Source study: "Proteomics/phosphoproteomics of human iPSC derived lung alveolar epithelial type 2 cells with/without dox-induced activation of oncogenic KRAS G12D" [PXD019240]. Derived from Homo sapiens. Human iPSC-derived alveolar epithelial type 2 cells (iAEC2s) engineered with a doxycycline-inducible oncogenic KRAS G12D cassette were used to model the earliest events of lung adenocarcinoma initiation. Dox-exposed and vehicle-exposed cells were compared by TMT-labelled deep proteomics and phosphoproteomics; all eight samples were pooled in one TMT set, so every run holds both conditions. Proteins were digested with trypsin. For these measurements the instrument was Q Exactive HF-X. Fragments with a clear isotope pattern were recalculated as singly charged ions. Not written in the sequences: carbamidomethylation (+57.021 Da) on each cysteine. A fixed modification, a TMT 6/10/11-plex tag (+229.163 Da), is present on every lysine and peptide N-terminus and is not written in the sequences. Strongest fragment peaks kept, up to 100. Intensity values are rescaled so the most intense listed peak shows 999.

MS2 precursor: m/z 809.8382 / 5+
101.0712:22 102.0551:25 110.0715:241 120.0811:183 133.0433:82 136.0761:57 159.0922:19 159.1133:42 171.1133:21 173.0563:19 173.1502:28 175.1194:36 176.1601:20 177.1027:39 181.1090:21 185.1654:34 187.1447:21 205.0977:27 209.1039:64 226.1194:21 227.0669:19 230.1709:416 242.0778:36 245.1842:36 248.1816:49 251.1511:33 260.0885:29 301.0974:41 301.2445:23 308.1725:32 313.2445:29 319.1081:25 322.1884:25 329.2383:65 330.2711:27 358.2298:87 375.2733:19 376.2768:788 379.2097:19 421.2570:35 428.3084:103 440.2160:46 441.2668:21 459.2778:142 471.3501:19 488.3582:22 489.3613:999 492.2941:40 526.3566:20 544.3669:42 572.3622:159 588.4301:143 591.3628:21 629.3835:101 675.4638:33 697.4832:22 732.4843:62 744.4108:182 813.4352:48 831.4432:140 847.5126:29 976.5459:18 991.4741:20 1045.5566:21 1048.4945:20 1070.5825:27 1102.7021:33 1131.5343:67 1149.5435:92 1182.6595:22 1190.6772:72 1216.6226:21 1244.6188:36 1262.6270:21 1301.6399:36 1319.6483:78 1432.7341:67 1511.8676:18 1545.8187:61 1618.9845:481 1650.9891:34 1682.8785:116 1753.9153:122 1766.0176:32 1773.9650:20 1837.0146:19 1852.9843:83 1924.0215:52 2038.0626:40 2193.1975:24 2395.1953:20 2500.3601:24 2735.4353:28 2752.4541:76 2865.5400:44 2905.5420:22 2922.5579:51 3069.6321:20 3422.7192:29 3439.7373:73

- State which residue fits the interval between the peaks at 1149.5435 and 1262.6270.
  A residue mass of 113.0841, that of leucine or isoleucine (L/I), matches the observed gap of 113.0835.

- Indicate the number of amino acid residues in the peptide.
  Number of residues: 32.

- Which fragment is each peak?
  376.2768 = y1 +K, 489.3613 = y2 +L, 245.1842 = y2++, 588.4301 = y3 +V, 675.4638 = y4 +S, 732.4843 = y5 +G, 847.5126 = y6 +D, 976.5459 = y7 +E, 1650.9891 = y11, 1766.0176 = y12 +D, 2193.1975 = y16, 2500.3601 = y19 +HAV, 358.2298 = b1 +Q, 459.2778 = b2 +T, 572.3622 = b3 +I, 629.3835 = b4 +G, 744.4108 = b5 +N[+0.9840], 831.4432 = b6 +S, 991.4741 = b7 +C, 1048.4945 = b8 +G, 1149.5435 = b9 +T, 1262.6270 = b10 +I, 1319.6483 = b11 +G, 1432.7341 = b12 +L, 1545.8187 = b13 +I, 1682.8785 = b14 +H, 1753.9153 = b15 +A, 1852.9843 = b16 +V, 1924.0215 = b17 +A, 2038.0626 = b18 +N, 2395.1953 = b21 +NQD, 2752.4541 = b22 +K, 2865.5400 = b23 +L, 2922.5579 = b24 +G, 3069.6321 = b25 +F, 471.3501 = y2-H2O, 441.2668 = b2-H2O, 813.4352 = b6-H2O, 1131.5343 = b9-H2O, 1244.6188 = b10-H2O, 1301.6399 = b11-H2O, 2735.4353 = b22-NH3, 2905.5420 = b24-NH3, 3439.7373 = b29-H2O, 544.3669 = a3, 171.1133 = internal IG, 173.0563 = internal GN[+0.9840], 177.1027 = internal GF-CO, 181.1090 = internal HA-CO, 205.0977 = internal GF, 209.1039 = internal HA, 242.0778 = internal GN[+0.9840]S-H2O, 251.1511 = internal IH, 260.0885 = internal GN[+0.9840]S, 301.0974 = internal CGT-H2O, 308.1725 = internal HAV, 319.1081 = internal CGT, 322.1884 = internal IHA, 379.2097 = internal HAVA, 421.2570 = internal GLIH, 101.0712 = immonium Q, 102.0551 = immonium E, 110.0715 = immonium H, 120.0811 = immonium F, 133.0433 = immonium C(cam), 230.1709 = tag ion

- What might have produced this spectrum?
  1. QTIGN[+0.9840]SCGTIGLIHAVANNQDKLGFEDGSVLK	99%

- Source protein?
  Ubiquitin carboxyl-terminal hydrolase isozyme L1 (UCHL1, P09936), residues 84 to 115.

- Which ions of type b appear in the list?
  b1, b2, b3, b4, b5, b6, b7, b8, b9, b10, b11, b12, b13, b14, b15, b16, b17, b18, b21, b22, b23, b24 and b25.